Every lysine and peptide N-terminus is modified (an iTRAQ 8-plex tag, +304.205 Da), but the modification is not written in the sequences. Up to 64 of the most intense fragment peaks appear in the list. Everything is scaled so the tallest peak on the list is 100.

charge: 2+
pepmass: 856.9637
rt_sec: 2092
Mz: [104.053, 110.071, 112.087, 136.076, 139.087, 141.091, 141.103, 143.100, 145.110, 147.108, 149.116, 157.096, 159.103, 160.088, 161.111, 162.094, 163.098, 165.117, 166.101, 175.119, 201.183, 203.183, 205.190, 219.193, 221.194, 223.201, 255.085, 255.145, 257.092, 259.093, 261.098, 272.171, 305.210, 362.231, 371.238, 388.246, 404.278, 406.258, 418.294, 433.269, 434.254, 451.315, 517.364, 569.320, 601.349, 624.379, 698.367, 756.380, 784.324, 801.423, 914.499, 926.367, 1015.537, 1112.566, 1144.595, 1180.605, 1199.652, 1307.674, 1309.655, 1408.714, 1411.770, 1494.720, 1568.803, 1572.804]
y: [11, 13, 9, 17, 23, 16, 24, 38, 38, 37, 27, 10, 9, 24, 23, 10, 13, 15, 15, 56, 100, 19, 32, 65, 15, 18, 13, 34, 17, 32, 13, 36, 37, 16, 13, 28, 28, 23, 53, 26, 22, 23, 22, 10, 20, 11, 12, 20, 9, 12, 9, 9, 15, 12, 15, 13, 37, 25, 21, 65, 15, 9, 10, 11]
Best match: TYETLAEMVVPR
Probability: 99%
PTMs: only the fixed ones
Elemental formula: C69[13C]7H125N18[15N]O23S
Intensity explained: 25%
Bonds covered: 9 of 11
Neutral mass: 1711.913 Da
Residues the ladder does not order: A6-E7, M8-V9
Fragment ions: 175.119 is y1 | 272.171 is y2 | 371.238 is y3 | 601.349 is y5 | 801.423 is y7 | 914.499 is y8 | 1015.537 is y9 | 1144.595 is y10 | 1307.674 is y11 | 406.258 is b1 | 569.320 is b2 | 698.367 is b3 | 1112.566 is b7 | 255.145 is y2-NH3 | 104.053 is immonium M | 112.087 is immonium R-NH3 | 136.076 is immonium Y | 305.210 is intact tag

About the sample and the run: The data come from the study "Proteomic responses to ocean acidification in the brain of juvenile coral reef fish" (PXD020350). Material from Acanthochromis polyacanthus was analysed. Sample details: material: whole brain; time: juvenile, 5 weeks old; extract: protein, tryptic peptides, SCX fractionated; mixed channels: control and elevated CO2 (short-term, long-term, inter-generational) for sensitive and tolerant parental phenotypes. Digested with trypsin. What were the spectra measured on? Q Exactive HF.